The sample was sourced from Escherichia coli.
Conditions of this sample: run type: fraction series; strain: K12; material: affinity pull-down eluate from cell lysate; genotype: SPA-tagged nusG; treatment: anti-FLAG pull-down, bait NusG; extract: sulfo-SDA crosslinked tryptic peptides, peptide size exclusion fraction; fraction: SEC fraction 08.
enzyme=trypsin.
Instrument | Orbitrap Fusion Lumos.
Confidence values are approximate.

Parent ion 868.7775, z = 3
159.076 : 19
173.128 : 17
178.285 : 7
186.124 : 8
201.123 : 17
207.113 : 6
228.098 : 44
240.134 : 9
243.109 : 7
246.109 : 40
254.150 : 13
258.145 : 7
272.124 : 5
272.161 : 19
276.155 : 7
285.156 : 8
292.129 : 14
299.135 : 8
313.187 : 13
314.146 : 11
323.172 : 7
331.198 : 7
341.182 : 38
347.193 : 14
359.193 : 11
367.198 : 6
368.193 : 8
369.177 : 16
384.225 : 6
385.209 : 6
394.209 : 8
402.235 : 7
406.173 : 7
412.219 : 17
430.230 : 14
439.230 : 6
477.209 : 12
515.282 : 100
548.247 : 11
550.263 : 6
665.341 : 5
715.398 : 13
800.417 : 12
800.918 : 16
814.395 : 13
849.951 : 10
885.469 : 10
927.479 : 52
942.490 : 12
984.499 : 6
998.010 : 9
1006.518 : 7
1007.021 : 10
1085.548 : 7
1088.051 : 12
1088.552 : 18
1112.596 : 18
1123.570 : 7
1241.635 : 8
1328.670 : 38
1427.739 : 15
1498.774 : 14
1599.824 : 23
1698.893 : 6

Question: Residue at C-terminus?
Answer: It is lysine (K).

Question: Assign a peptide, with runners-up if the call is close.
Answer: SASLAYQNAVTAVSEGKPDSIPAAEK
Certainty: 0.99

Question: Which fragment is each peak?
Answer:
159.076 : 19 b2
173.128 : 17 internal SL-28
178.285 : 7 ?
186.124 : 8 internal GK
201.123 : 17 internal SL
207.113 : 6 ?
228.098 : 44 b3-18
240.134 : 9 internal PAA
243.109 : 7 internal QN
246.109 : 40 b3
254.150 : 13 internal ASL-18
258.145 : 7 y5^2+
272.124 : 5 internal AAE
272.161 : 19 internal ASL
276.155 : 7 y2
285.156 : 8 internal NAV
292.129 : 14 internal YQ
299.135 : 8 ?
313.187 : 13 ?
314.146 : 11 internal QNA
323.172 : 7 ?
331.198 : 7 a4
341.182 : 38 b4-18
347.193 : 14 y3
359.193 : 11 b4
367.198 : 6 ?
368.193 : 8 ?
369.177 : 16 internal PAAE
384.225 : 6 ?
385.209 : 6 ?
394.209 : 8 ?
402.235 : 7 a5
406.173 : 7 internal YQN
412.219 : 17 b5-18
430.230 : 14 b5
439.230 : 6 ?
477.209 : 12 internal AYQN
515.282 : 100 y5
548.247 : 11 ?
550.263 : 6 ?
665.341 : 5 ?
715.398 : 13 y7
800.417 : 12 y16^2+
800.918 : 16 y16^2+ iso1
814.395 : 13 ?
849.951 : 10 y17^2+
885.469 : 10 y18^2+
927.479 : 52 y9
942.490 : 12 y19^2+
984.499 : 6 ?
998.010 : 9 y20-17^2+
1006.518 : 7 y20^2+
1007.021 : 10 y20^2+ iso1
1085.548 : 7 ?
1088.051 : 12 y21^2+
1088.552 : 18 y21^2+ iso1
1112.596 : 18 y11
1123.570 : 7 y22^2+
1241.635 : 8 y12
1328.670 : 38 y13
1427.739 : 15 y14
1498.774 : 14 y15
1599.824 : 23 y16
1698.893 : 6 y17

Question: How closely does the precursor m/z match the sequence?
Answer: A theoretical m/z of 868.7766 puts the error at +1.1 ppm.

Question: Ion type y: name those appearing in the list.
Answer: y2, y3, y5, y7, y9, y11, y12, y13, y14, y15, y16, y17, y18, y19, y20, y21 and y22.